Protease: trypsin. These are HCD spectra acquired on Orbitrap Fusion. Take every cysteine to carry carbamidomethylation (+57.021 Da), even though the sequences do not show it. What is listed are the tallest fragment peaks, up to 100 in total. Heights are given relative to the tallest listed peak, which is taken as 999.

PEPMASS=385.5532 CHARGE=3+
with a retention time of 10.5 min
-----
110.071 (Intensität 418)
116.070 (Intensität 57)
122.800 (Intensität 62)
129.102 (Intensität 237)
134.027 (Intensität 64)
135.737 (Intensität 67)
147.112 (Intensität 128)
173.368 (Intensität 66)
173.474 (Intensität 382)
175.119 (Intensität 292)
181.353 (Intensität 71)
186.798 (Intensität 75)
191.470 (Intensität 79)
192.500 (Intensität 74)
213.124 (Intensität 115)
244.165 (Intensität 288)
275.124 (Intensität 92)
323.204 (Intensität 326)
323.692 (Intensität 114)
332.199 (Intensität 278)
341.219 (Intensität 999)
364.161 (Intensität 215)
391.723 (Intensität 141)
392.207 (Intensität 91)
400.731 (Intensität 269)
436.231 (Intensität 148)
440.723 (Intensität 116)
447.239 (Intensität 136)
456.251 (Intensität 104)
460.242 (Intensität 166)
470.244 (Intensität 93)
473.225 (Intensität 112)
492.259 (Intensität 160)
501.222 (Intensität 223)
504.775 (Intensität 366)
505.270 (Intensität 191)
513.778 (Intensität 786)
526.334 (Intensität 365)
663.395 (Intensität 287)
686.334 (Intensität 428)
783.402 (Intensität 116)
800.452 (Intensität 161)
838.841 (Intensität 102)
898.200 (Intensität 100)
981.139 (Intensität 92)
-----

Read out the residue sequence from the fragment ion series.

The neutral mass is 1153.638 Da for the 3+ precursor at m/z 385.5532.

y series, reading in from the C-terminus, initial value water plus a proton (19.018):
y1 147.112: +128.094 = K
y2 244.165: +97.053 = P
y3 341.219: +97.054 = P
y5 526.334: +185.115 = perhaps G + K (order unknown)
y6 663.395: +137.061 = H
y7 800.452: +137.057 = H
From the end of the y ladder to the whole peptide (MH+): 354.19 = a gap, not read here

For the b series, read from the N-terminus and start from a proton (1.007):
b ion 492.259: +491.252 = a gap, not read here
b ion 686.334: +194.075 = perhaps G + H (order unknown)

Across the two ladders, b 686.334 to the complement of y 526.334: 57.02 = G
Across the two ladders, b 686.334 to the complement of y 341.219: 128.10 = K

The steps fix <gap 354.19>HHGKPPK, where a mass stands for residues that they leave open.

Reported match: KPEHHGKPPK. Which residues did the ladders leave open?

354.19: KPE, 354.190 by calculation
Peptide mass: 1153.636 Da (calculated).

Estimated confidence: very high
Annotation: {"110.071": "Imm-H", "129.102": "y1-18", "147.112": "y1", "244.165": "y2", "275.124": "int HH", "323.692": "y6-17^2", "332.199": "y6^2", "341.219": "y3", "364.161": "int PEH", "400.731": "y7^2", "447.239": "b8-18^2", "456.251": "b8^2", "460.242": "int HHGK", "492.259": "b4", "501.222": "int PEHH", "504.775": "b9^2", "505.270": "y9-17^2", "513.778": "y9^2", "526.334": "y5", "663.395": "y6", "686.334": "b6", "800.452": "y7"}